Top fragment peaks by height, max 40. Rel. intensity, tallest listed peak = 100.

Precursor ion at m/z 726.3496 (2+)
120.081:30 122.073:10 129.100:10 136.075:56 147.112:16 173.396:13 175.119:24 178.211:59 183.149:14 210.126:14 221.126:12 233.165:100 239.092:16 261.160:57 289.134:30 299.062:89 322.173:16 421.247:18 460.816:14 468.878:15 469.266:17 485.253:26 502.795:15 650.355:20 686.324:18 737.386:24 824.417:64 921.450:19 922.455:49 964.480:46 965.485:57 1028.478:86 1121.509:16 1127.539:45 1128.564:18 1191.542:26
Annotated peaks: a2+ 233.17, y10+ 1028.48, y8+ 824.42, b2+ 261.16, Y immonium 136.08, y10-CH4SO+ 964.48, y11-CH4SO+ 1127.54, F immonium 120.08, y11+ 1191.54, y7+ 737.39, y6+ 650.36, y1+ 147.11
Interpretation: LFYGM(ox)SSSTAMLK - high, 99%
PTMs: oxidation on M5; Elemental formula: C64H102N14O20S2; Calculated mass: 1450.6836 Da; Intensity explained: 49%; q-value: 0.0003; Protein: GMP reductase (LOC113494314, A0A7E5VJD3); Organism: Trichoplusia ni; Order not fixed by the main ion series: L1-F2, G4-M5, S8-L12

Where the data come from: The study's record names Spodoptera frugiperda and Trichoplusia ni. Conditions of this sample: strain: High Five; material: cells; extract: tryptic peptides, high pH reversed-phase prefractionated; method: MaxQuant Andromeda peak list, HCD FTMS. Digest: trypsin. The peak lists were processed by MaxQuant, which moves fragments of known charge to their 1+ m/z.